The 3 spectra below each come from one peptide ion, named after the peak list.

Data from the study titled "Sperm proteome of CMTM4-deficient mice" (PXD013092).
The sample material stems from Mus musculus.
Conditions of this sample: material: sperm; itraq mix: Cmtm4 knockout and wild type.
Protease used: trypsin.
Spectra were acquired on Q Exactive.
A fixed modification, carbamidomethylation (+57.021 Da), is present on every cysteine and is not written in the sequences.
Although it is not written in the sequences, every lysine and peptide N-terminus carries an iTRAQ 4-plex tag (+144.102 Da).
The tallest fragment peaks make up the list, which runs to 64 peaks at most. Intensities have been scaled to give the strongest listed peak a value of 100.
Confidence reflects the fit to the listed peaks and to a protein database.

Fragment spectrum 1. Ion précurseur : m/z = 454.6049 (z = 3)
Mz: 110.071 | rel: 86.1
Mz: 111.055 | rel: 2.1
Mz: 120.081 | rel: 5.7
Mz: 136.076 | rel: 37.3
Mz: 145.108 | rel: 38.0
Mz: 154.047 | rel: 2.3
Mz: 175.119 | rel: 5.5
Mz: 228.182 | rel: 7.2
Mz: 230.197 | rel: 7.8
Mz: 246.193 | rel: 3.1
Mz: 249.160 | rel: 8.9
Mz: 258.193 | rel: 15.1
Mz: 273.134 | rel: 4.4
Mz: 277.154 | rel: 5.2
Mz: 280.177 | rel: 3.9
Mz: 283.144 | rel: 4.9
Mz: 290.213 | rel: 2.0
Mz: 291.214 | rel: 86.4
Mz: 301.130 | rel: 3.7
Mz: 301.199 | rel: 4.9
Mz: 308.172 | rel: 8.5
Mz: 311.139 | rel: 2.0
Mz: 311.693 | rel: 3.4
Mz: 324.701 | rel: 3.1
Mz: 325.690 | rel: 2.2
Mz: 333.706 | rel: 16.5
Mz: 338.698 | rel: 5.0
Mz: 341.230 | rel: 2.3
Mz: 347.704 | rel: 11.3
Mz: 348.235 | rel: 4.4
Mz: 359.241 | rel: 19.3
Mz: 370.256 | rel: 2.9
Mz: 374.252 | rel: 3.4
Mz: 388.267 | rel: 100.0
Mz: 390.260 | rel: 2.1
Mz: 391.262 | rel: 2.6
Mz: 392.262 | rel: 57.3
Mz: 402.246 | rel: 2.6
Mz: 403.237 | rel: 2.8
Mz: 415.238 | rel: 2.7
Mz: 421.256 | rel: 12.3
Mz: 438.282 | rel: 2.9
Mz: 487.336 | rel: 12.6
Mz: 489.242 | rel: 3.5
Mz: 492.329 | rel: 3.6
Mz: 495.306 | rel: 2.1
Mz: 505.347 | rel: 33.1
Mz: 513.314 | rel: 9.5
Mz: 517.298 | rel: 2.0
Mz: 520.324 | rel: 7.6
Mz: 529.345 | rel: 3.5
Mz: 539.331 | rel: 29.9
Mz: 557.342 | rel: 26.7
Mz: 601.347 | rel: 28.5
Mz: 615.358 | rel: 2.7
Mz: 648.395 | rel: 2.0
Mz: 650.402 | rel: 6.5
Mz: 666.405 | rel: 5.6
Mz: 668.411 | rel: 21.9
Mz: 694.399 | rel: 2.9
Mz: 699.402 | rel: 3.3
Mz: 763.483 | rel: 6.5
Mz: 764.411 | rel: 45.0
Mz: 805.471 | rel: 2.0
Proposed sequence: LTPTHYLTK
How sure: 99%
Matched peaks:
Mz: 110.071 | rel: 86.1 | assignment: imm H
Mz: 111.055 | rel: 2.1 | assignment: unknown
Mz: 120.081 | rel: 5.7 | assignment: unknown
Mz: 136.076 | rel: 37.3 | assignment: imm Y
Mz: 145.108 | rel: 38.0 | assignment: tag ion
Mz: 154.047 | rel: 2.3 | assignment: unknown
Mz: 175.119 | rel: 5.5 | assignment: unknown
Mz: 228.182 | rel: 7.2 | assignment: unknown
Mz: 230.197 | rel: 7.8 | assignment: a1
Mz: 246.193 | rel: 3.1 | assignment: unknown
Mz: 249.160 | rel: 8.9 | assignment: int(YL-CO)
Mz: 258.193 | rel: 15.1 | assignment: b1
Mz: 273.134 | rel: 4.4 | assignment: int(HY-CO)
Mz: 277.154 | rel: 5.2 | assignment: int(YL)
Mz: 280.177 | rel: 3.9 | assignment: unknown
Mz: 283.144 | rel: 4.9 | assignment: unknown
Mz: 290.213 | rel: 2.0 | assignment: unknown
Mz: 291.214 | rel: 86.4 | assignment: y1
Mz: 301.130 | rel: 3.7 | assignment: int(HY)
Mz: 301.199 | rel: 4.9 | assignment: unknown
Mz: 308.172 | rel: 8.5 | assignment: unknown
Mz: 311.139 | rel: 2.0 | assignment: unknown
Mz: 311.693 | rel: 3.4 | assignment: unknown
Mz: 324.701 | rel: 3.1 | assignment: unknown
Mz: 325.690 | rel: 2.2 | assignment: unknown
Mz: 333.706 | rel: 16.5 | assignment: unknown
Mz: 338.698 | rel: 5.0 | assignment: b5-H2O++
Mz: 341.230 | rel: 2.3 | assignment: b2-H2O
Mz: 347.704 | rel: 11.3 | assignment: b5++
Mz: 348.235 | rel: 4.4 | assignment: unknown
Mz: 359.241 | rel: 19.3 | assignment: b2
Mz: 370.256 | rel: 2.9 | assignment: unknown
Mz: 374.252 | rel: 3.4 | assignment: y2-H2O
Mz: 388.267 | rel: 100.0 | assignment: unknown
Mz: 390.260 | rel: 2.1 | assignment: unknown
Mz: 391.262 | rel: 2.6 | assignment: unknown
Mz: 392.262 | rel: 57.3 | assignment: y2
Mz: 402.246 | rel: 2.6 | assignment: unknown
Mz: 403.237 | rel: 2.8 | assignment: y5++
Mz: 415.238 | rel: 2.7 | assignment: unknown
Mz: 421.256 | rel: 12.3 | assignment: unknown
Mz: 438.282 | rel: 2.9 | assignment: b3-H2O
Mz: 487.336 | rel: 12.6 | assignment: y3-H2O
Mz: 489.242 | rel: 3.5 | assignment: unknown
Mz: 492.329 | rel: 3.6 | assignment: unknown
Mz: 495.306 | rel: 2.1 | assignment: unknown
Mz: 505.347 | rel: 33.1 | assignment: y3
Mz: 513.314 | rel: 9.5 | assignment: unknown
Mz: 517.298 | rel: 2.0 | assignment: unknown
Mz: 520.324 | rel: 7.6 | assignment: unknown
Mz: 529.345 | rel: 3.5 | assignment: a4
Mz: 539.331 | rel: 29.9 | assignment: b4-H2O
Mz: 557.342 | rel: 26.7 | assignment: b4
Mz: 601.347 | rel: 28.5 | assignment: unknown
Mz: 615.358 | rel: 2.7 | assignment: unknown
Mz: 648.395 | rel: 2.0 | assignment: unknown
Mz: 650.402 | rel: 6.5 | assignment: y4-H2O
Mz: 666.405 | rel: 5.6 | assignment: a5
Mz: 668.411 | rel: 21.9 | assignment: y4
Mz: 694.399 | rel: 2.9 | assignment: b5
Mz: 699.402 | rel: 3.3 | assignment: unknown
Mz: 763.483 | rel: 6.5 | assignment: unknown
Mz: 764.411 | rel: 45.0 | assignment: unknown
Mz: 805.471 | rel: 2.0 | assignment: y5

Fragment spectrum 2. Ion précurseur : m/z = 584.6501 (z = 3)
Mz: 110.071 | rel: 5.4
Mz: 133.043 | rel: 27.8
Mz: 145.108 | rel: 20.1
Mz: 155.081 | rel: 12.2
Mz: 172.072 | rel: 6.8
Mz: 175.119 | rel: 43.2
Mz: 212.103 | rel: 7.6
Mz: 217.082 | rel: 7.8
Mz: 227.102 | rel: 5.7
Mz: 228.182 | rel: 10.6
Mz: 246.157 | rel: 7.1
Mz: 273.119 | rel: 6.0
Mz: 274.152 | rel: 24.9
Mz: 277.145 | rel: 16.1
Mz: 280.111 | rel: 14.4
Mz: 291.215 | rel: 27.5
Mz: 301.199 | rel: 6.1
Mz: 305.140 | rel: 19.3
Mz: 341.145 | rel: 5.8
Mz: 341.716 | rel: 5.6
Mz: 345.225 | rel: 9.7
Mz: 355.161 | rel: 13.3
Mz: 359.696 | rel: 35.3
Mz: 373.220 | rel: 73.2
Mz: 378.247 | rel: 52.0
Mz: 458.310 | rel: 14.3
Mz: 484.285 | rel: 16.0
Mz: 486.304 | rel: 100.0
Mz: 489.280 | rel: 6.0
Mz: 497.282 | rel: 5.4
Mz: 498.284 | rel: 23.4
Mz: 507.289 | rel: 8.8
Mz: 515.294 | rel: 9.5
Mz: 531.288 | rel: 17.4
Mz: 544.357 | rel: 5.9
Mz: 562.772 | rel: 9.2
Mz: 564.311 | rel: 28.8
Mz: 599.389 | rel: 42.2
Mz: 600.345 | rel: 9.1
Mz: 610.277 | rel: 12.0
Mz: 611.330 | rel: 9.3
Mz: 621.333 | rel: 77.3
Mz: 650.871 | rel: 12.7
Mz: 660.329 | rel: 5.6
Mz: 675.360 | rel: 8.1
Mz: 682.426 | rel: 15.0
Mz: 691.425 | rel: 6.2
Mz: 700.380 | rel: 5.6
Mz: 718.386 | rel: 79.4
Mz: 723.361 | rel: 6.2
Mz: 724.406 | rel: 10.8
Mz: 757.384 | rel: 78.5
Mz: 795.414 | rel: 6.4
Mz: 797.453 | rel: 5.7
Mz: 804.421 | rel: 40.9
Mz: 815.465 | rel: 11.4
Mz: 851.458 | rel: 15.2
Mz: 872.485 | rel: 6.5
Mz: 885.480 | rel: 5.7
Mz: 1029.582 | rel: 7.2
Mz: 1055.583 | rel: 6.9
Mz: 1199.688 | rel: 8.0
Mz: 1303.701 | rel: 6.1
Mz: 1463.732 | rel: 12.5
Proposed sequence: CFTGLKPEQVER
How sure: 99%
Matched peaks:
Mz: 110.071 | rel: 5.4 | assignment: unknown
Mz: 133.043 | rel: 27.8 | assignment: imm C(cam)
Mz: 145.108 | rel: 20.1 | assignment: tag ion
Mz: 155.081 | rel: 12.2 | assignment: unknown
Mz: 172.072 | rel: 6.8 | assignment: unknown
Mz: 175.119 | rel: 43.2 | assignment: y1
Mz: 212.103 | rel: 7.6 | assignment: unknown
Mz: 217.082 | rel: 7.8 | assignment: unknown
Mz: 227.102 | rel: 5.7 | assignment: unknown
Mz: 228.182 | rel: 10.6 | assignment: unknown
Mz: 246.157 | rel: 7.1 | assignment: unknown
Mz: 273.119 | rel: 6.0 | assignment: unknown
Mz: 274.152 | rel: 24.9 | assignment: unknown
Mz: 277.145 | rel: 16.1 | assignment: a1
Mz: 280.111 | rel: 14.4 | assignment: unknown
Mz: 291.215 | rel: 27.5 | assignment: unknown
Mz: 301.199 | rel: 6.1 | assignment: unknown
Mz: 305.140 | rel: 19.3 | assignment: b1
Mz: 341.145 | rel: 5.8 | assignment: unknown
Mz: 341.716 | rel: 5.6 | assignment: unknown
Mz: 345.225 | rel: 9.7 | assignment: unknown
Mz: 355.161 | rel: 13.3 | assignment: int(PEQ)
Mz: 359.696 | rel: 35.3 | assignment: unknown
Mz: 373.220 | rel: 73.2 | assignment: unknown
Mz: 378.247 | rel: 52.0 | assignment: unknown
Mz: 458.310 | rel: 14.3 | assignment: unknown
Mz: 484.285 | rel: 16.0 | assignment: unknown
Mz: 486.304 | rel: 100.0 | assignment: unknown
Mz: 489.280 | rel: 6.0 | assignment: b6-H2O++
Mz: 497.282 | rel: 5.4 | assignment: unknown
Mz: 498.284 | rel: 23.4 | assignment: b6++
Mz: 507.289 | rel: 8.8 | assignment: unknown
Mz: 515.294 | rel: 9.5 | assignment: y7++
Mz: 531.288 | rel: 17.4 | assignment: y4
Mz: 544.357 | rel: 5.9 | assignment: int(TGLK)
Mz: 562.772 | rel: 9.2 | assignment: unknown
Mz: 564.311 | rel: 28.8 | assignment: unknown
Mz: 599.389 | rel: 42.2 | assignment: unknown
Mz: 600.345 | rel: 9.1 | assignment: y9++
Mz: 610.277 | rel: 12.0 | assignment: b4
Mz: 611.330 | rel: 9.3 | assignment: b8++
Mz: 621.333 | rel: 77.3 | assignment: unknown
Mz: 650.871 | rel: 12.7 | assignment: y10++
Mz: 660.329 | rel: 5.6 | assignment: y5
Mz: 675.360 | rel: 8.1 | assignment: b9++
Mz: 682.426 | rel: 15.0 | assignment: unknown
Mz: 691.425 | rel: 6.2 | assignment: unknown
Mz: 700.380 | rel: 5.6 | assignment: unknown
Mz: 718.386 | rel: 79.4 | assignment: unknown
Mz: 723.361 | rel: 6.2 | assignment: b5
Mz: 724.406 | rel: 10.8 | assignment: y11++
Mz: 757.384 | rel: 78.5 | assignment: y6
Mz: 795.414 | rel: 6.4 | assignment: unknown
Mz: 797.453 | rel: 5.7 | assignment: unknown
Mz: 804.421 | rel: 40.9 | assignment: unknown
Mz: 815.465 | rel: 11.4 | assignment: unknown
Mz: 851.458 | rel: 15.2 | assignment: unknown
Mz: 872.485 | rel: 6.5 | assignment: unknown
Mz: 885.480 | rel: 5.7 | assignment: unknown
Mz: 1029.582 | rel: 7.2 | assignment: y7
Mz: 1055.583 | rel: 6.9 | assignment: unknown
Mz: 1199.688 | rel: 8.0 | assignment: y9
Mz: 1303.701 | rel: 6.1 | assignment: unknown
Mz: 1463.732 | rel: 12.5 | assignment: unknown

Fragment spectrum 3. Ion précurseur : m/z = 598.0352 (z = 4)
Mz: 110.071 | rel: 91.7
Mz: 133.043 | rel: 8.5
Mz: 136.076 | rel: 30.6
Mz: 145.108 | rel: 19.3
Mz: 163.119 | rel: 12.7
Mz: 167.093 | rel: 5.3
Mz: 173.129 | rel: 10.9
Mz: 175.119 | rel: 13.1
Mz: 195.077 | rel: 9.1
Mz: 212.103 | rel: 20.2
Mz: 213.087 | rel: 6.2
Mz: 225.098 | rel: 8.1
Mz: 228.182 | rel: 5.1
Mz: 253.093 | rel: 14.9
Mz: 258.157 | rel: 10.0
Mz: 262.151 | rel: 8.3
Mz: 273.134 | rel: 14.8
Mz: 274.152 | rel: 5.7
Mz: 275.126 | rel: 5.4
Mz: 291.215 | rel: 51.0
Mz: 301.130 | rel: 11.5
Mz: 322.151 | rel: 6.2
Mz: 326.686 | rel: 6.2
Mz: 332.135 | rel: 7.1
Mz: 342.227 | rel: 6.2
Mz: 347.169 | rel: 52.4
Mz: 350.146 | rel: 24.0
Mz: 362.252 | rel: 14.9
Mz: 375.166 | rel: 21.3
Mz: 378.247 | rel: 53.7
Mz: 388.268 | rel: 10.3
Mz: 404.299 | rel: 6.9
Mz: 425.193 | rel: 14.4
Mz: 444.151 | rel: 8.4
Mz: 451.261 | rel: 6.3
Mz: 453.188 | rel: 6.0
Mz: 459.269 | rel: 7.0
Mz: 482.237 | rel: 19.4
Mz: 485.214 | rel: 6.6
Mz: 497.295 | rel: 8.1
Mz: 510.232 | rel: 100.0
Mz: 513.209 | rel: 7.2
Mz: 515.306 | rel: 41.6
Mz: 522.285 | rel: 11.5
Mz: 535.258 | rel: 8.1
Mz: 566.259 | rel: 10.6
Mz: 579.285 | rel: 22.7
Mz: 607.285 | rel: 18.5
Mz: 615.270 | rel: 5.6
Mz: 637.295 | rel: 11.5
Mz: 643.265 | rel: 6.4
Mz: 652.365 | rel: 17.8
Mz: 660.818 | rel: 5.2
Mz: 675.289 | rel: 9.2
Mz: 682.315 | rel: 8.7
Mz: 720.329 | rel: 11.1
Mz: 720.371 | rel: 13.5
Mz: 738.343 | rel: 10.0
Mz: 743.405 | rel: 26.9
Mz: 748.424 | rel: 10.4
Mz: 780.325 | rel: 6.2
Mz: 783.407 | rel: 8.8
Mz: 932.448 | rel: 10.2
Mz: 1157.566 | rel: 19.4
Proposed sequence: SDYPIPDHYPNYMHHSK
How sure: 99%
Matched peaks:
Mz: 110.071 | rel: 91.7 | assignment: imm H
Mz: 133.043 | rel: 8.5 | assignment: unknown
Mz: 136.076 | rel: 30.6 | assignment: imm Y
Mz: 145.108 | rel: 19.3 | assignment: tag ion
Mz: 163.119 | rel: 12.7 | assignment: unknown
Mz: 167.093 | rel: 5.3 | assignment: unknown
Mz: 173.129 | rel: 10.9 | assignment: unknown
Mz: 175.119 | rel: 13.1 | assignment: unknown
Mz: 195.077 | rel: 9.1 | assignment: unknown
Mz: 212.103 | rel: 20.2 | assignment: int(PN)
Mz: 213.087 | rel: 6.2 | assignment: int(PD)
Mz: 225.098 | rel: 8.1 | assignment: int(HS)
Mz: 228.182 | rel: 5.1 | assignment: unknown
Mz: 253.093 | rel: 14.9 | assignment: int(DH)
Mz: 258.157 | rel: 10.0 | assignment: y3++
Mz: 262.151 | rel: 8.3 | assignment: unknown
Mz: 273.134 | rel: 14.8 | assignment: int(HY-CO)
Mz: 274.152 | rel: 5.7 | assignment: unknown
Mz: 275.126 | rel: 5.4 | assignment: int(HH)
Mz: 291.215 | rel: 51.0 | assignment: y1
Mz: 301.130 | rel: 11.5 | assignment: int(HY)
Mz: 322.151 | rel: 6.2 | assignment: unknown
Mz: 326.686 | rel: 6.2 | assignment: y4++
Mz: 332.135 | rel: 7.1 | assignment: unknown
Mz: 342.227 | rel: 6.2 | assignment: unknown
Mz: 347.169 | rel: 52.4 | assignment: b2
Mz: 350.146 | rel: 24.0 | assignment: int(PDH)
Mz: 362.252 | rel: 14.9 | assignment: unknown
Mz: 375.166 | rel: 21.3 | assignment: int(YPN)
Mz: 378.247 | rel: 53.7 | assignment: y2
Mz: 388.268 | rel: 10.3 | assignment: unknown
Mz: 404.299 | rel: 6.9 | assignment: unknown
Mz: 425.193 | rel: 14.4 | assignment: unknown
Mz: 444.151 | rel: 8.4 | assignment: unknown
Mz: 451.261 | rel: 6.3 | assignment: unknown
Mz: 453.188 | rel: 6.0 | assignment: unknown
Mz: 459.269 | rel: 7.0 | assignment: unknown
Mz: 482.237 | rel: 19.4 | assignment: a3
Mz: 485.214 | rel: 6.6 | assignment: unknown
Mz: 497.295 | rel: 8.1 | assignment: y3-H2O
Mz: 510.232 | rel: 100.0 | assignment: b3
Mz: 513.209 | rel: 7.2 | assignment: int(PDHY)
Mz: 515.306 | rel: 41.6 | assignment: y3
Mz: 522.285 | rel: 11.5 | assignment: unknown
Mz: 535.258 | rel: 8.1 | assignment: b8++
Mz: 566.259 | rel: 10.6 | assignment: unknown
Mz: 579.285 | rel: 22.7 | assignment: y8++
Mz: 607.285 | rel: 18.5 | assignment: b4
Mz: 615.270 | rel: 5.6 | assignment: unknown
Mz: 637.295 | rel: 11.5 | assignment: unknown
Mz: 643.265 | rel: 6.4 | assignment: int(PNYMH)
Mz: 652.365 | rel: 17.8 | assignment: y4
Mz: 660.818 | rel: 5.2 | assignment: y9++
Mz: 675.289 | rel: 9.2 | assignment: unknown
Mz: 682.315 | rel: 8.7 | assignment: unknown
Mz: 720.329 | rel: 11.1 | assignment: unknown
Mz: 720.371 | rel: 13.5 | assignment: b5
Mz: 738.343 | rel: 10.0 | assignment: unknown
Mz: 743.405 | rel: 26.9 | assignment: unknown
Mz: 748.424 | rel: 10.4 | assignment: unknown
Mz: 780.325 | rel: 6.2 | assignment: int(PNYMHH)
Mz: 783.407 | rel: 8.8 | assignment: y5
Mz: 932.448 | rel: 10.2 | assignment: b7
Mz: 1157.566 | rel: 19.4 | assignment: y8